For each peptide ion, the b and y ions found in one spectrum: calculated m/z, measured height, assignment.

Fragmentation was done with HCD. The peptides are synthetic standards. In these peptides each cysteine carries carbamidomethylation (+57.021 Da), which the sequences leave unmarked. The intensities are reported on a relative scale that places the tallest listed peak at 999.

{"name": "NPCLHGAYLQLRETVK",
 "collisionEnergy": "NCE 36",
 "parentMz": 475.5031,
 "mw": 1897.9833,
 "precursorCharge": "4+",
 "peaks": [[147.113,999,"y1"],[246.181,130,"y2"],[249.157,160,"y6+++"],[347.229,100,"y3"],[373.232,150,"y6++"],[437.261,470,"y7++"],[472.265,280,"y12+++"],[476.271,220,"y4"],[493.803,649,"y8++"],[509.960,240,"y13+++"],[563.303,180,"y14+++"],[575.335,410,"y9++"],[610.854,170,"y10++"],[632.373,140,"y5"],[639.364,889,"y11++"],[707.894,380,"y12++"],[745.457,260,"y6"],[873.515,400,"y7"],[986.599,170,"y8"],[1149.663,120,"y9"],[1277.721,160,"y11"]]}

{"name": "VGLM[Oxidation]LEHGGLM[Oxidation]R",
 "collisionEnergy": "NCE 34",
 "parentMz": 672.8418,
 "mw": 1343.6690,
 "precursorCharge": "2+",
 "peaks": [[157.097,135,"b2"],[175.119,372,"y1"],[270.181,610,"b3"],[322.154,68,"y2"],[343.674,203,"y6++"],[408.195,68,"y7++"],[417.217,440,"b4"],[435.238,51,"y3"],[464.737,152,"y8++"],[492.260,152,"y4"],[530.301,85,"b5"],[538.255,339,"y9++"],[549.281,813,"y5"],[594.797,203,"y10++"],[659.343,85,"b6"],[686.340,999,"y6"],[796.402,119,"b7"],[815.383,626,"y7"],[853.424,34,"b8"],[910.445,68,"b9"],[928.467,423,"y8"],[1023.529,51,"b10"],[1075.502,68,"y9"]]}

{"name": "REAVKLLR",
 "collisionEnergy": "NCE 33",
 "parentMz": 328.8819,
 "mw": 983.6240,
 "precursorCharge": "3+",
 "peaks": [[175.119,649,"y1"],[265.195,30,"y4++"],[286.151,390,"b2"],[288.203,529,"y2"],[349.221,50,"b6++"],[357.188,869,"b3"],[401.287,999,"y3"],[456.257,300,"b4"],[529.382,410,"y4"],[584.352,160,"b5"],[628.450,20,"y5"]]}

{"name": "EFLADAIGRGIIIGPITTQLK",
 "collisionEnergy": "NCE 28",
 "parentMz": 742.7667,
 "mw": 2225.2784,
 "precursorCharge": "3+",
 "peaks": [[147.113,174,"y1"],[260.197,87,"y2"],[277.118,434,"b2"],[390.202,174,"b3"],[400.747,348,"y7++"],[429.258,87,"y8++"],[515.769,87,"b10++"],[572.311,87,"b11++"],[590.351,217,"y5"],[647.304,43,"b6"],[733.956,348,"y14++"],[790.498,174,"y15++"],[800.488,652,"y7"],[826.017,174,"y16++"],[857.509,999,"y8"],[883.530,565,"y17++"],[919.049,652,"y18++"],[970.593,391,"y9"],[975.591,565,"y19++"],[984.052,87,"b19++"],[1030.532,217,"b10"],[1083.677,87,"y10"],[1143.616,348,"b11"],[1256.700,304,"b12"]]}